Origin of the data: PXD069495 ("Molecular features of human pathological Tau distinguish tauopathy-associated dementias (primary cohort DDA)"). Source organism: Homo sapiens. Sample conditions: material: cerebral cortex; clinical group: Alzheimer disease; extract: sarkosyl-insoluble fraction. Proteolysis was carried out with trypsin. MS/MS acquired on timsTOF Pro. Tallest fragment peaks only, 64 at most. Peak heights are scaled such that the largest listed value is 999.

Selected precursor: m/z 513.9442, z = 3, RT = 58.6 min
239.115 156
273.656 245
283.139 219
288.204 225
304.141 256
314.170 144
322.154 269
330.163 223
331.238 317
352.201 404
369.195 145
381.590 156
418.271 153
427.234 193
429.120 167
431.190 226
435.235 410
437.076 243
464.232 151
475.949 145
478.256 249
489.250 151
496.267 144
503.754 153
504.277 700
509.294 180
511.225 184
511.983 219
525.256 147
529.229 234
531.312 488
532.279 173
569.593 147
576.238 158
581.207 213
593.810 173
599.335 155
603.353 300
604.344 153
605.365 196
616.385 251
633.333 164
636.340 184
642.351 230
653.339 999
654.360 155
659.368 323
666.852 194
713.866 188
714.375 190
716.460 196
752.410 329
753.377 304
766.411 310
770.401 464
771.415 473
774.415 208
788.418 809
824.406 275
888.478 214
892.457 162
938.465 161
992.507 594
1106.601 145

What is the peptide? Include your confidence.
* IPSHLPEYVTDLR [95%]

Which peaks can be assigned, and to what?
ion	m/z
y2	288.204
b4	435.235
y4	504.277
y5	603.353
y12(2+)	713.866
y6	766.411
b7	774.415
y8	992.507
Likely also present: THLPGFVEQAEALK, charge 3, m/z 513.94; its peaks: b2 239.115, b3 352.201, y5 531.312, b6 653.339, y6 659.368, b7 752.410, y7 788.418